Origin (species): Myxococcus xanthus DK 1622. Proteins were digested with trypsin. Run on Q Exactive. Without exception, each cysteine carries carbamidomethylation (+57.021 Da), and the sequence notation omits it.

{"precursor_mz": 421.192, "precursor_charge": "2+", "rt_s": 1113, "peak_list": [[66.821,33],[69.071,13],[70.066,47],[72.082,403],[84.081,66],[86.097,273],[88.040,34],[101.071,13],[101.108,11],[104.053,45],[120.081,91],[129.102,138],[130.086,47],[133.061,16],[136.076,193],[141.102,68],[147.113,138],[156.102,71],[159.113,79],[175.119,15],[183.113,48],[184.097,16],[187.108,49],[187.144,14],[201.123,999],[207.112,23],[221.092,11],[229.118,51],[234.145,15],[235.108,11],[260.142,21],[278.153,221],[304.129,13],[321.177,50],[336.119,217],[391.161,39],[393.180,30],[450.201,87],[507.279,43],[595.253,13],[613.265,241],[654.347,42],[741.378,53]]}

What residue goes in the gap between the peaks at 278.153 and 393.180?
Taking the difference yields 115.027, in agreement with aspartate (D), residue mass 115.027.

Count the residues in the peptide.
The peptide is 7 residues long.

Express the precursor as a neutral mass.
M = (m/z − 1.00728) × 2 = 840.369 Da.

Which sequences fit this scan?
DIYGDMK [very high]

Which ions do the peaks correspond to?
201.12 a2; 86.10 imm(L/I); 613.27 y5; 278.15 y2; 336.12 int YGD; 136.08 imm(Y); 129.10 y1-H2O; 147.11 y1; 450.20 y4; 84.08 imm(K-NH3); 229.12 b2; 130.09 y1-NH3; 104.05 imm(M); 88.04 a1; 393.18 y3; 260.14 y2-H2O; 595.25 y5-H2O; 221.09 int YG; 101.11 imm(K)
Probably co-isolated: VSFSVSSK/2 at m/z 420.73, with 187.11 b2; 234.15 y2; 321.18 y3; 507.28 y5; 654.35 y6; 741.38 y7